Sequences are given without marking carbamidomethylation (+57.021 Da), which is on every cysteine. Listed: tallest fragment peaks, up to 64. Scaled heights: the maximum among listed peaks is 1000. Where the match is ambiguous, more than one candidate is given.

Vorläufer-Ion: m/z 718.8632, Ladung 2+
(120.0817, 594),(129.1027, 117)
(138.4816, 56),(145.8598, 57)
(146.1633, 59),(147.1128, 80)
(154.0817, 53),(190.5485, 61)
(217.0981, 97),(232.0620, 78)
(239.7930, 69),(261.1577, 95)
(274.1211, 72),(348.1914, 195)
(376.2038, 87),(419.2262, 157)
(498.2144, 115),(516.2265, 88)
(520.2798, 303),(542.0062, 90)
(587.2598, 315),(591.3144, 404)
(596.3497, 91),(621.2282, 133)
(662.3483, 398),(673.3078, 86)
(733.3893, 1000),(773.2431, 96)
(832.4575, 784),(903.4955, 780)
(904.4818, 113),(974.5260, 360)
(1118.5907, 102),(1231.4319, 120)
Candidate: GGFGGSAAVAAATASGGK, almost certain
Mods: none; Elemental formula: C60H97N19O22; Theoretical neutral mass: 1435.7056 Da; Order taken from the database: G1-G4, G5-S6
What each peak is: 120.0817 -> imm(F), 129.1027 -> y1-H2O, 147.1128 -> y1, 261.1577 -> y3, 348.1914 -> y4, 419.2262 -> y5, 516.2265 -> b7-H2O, 520.2798 -> y6, 587.2598 -> b8-H2O, 591.3144 -> y7, 662.3483 -> y8, 733.3893 -> y9, 832.4575 -> y10, 903.4955 -> y11, 974.5260 -> y12, 1118.5907 -> y14

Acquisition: Species: Homo sapiens. Fragmentation mode: HCD.